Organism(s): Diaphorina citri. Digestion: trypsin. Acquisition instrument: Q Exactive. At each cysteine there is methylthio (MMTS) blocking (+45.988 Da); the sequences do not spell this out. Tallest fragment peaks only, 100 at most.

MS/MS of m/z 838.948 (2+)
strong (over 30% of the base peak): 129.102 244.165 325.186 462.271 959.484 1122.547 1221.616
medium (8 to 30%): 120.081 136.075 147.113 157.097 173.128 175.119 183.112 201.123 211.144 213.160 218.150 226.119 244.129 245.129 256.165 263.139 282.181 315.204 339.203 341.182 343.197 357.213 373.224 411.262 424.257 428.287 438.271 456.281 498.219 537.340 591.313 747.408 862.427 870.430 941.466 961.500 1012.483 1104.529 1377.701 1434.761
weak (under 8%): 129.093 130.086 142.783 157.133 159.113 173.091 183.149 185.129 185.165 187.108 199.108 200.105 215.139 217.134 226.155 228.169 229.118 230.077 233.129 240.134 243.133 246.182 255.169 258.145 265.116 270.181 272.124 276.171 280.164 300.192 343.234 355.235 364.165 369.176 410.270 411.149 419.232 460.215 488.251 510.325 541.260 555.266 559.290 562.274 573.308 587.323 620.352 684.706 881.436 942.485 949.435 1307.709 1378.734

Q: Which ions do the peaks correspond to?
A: 147.113: y1 +K, 218.150: y2 +A, 747.408: y7, 862.427: y8 +N(deam), 959.484: y9 +P, 1122.547: y10 +Y, 1221.616: y11 +V, 1377.701: y13 +GV, 201.123: b2 +LS, 300.192: b3 +V, 357.213: b4 +G, 456.281: b5 +V, 129.102: y1-H2O, 130.086: y1-NH3, 941.466: y9-H2O, 1104.529: y10-H2O, 183.112: b2-H2O, 282.181: b3-H2O, 339.203: b4-H2O, 438.271: b5-H2O, 537.340: b6-H2O, 173.128: a2, 428.287: a5, 226.119: internal SVG-H2O, 244.129: internal SVG, 256.165: internal VGV, 343.197: internal SVGV, 355.235: internal VGVV, 136.075: Y immonium

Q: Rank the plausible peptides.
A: LSVGVVYPN(deam)GMVELAK
Confidence in the match: 98%

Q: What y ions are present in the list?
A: y1, y2, y7, y8, y9, y10, y11 and y13.

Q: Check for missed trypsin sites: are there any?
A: None present.

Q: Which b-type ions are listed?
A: b2, b3, b4 and b5.